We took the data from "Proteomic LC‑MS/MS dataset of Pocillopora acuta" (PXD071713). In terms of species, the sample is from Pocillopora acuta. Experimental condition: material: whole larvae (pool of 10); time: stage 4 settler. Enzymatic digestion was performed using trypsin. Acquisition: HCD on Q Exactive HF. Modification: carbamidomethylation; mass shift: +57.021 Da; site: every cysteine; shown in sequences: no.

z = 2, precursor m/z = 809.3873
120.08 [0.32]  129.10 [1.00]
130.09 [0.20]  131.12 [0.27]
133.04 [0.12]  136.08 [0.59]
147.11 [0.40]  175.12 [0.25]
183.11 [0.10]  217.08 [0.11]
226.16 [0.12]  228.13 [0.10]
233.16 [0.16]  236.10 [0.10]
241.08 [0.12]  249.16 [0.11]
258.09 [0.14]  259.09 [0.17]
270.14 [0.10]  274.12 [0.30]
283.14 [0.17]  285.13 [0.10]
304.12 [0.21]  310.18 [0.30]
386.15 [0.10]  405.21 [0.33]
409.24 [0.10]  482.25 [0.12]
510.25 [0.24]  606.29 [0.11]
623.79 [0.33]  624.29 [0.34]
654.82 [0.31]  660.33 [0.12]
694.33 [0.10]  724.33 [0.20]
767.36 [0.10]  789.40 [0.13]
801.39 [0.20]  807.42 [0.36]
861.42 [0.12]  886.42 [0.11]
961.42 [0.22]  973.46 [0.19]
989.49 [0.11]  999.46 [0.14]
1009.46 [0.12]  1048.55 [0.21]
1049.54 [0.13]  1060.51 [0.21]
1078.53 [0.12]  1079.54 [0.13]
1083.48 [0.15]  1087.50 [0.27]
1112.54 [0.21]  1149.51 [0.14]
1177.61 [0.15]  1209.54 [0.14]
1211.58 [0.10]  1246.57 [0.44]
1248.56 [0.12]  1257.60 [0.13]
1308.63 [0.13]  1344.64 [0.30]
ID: LCSGLNSEANYVYK (0.90)
Chemical formula: C70H108N18O24S | Calculated mass: 1616.7505 Da | Error: +5.9 ppm | Explained intensity: 30% | Cleavages seen: 7 of 13 | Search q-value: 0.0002 | Observed mass: 1616.760 Da
Assigned peaks: y1-H2O 129.10 | y1-NH3 130.09 | immonium C(cam) 133.04 | immonium Y 136.08 | y1 147.11 | b2 274.12 | y2 310.18 | y3 409.24 | y8 973.46 | y9 1087.50 | y11 1257.60 | y12 1344.64
Probable co-eluting peptide: ICVHPSIPSSVPCQEQETQVK [z=3] - b4 510.25 | b6 694.33 | b7 807.42 | y8 989.49 | b10 1078.53 | b11 1177.61 | y10 1246.57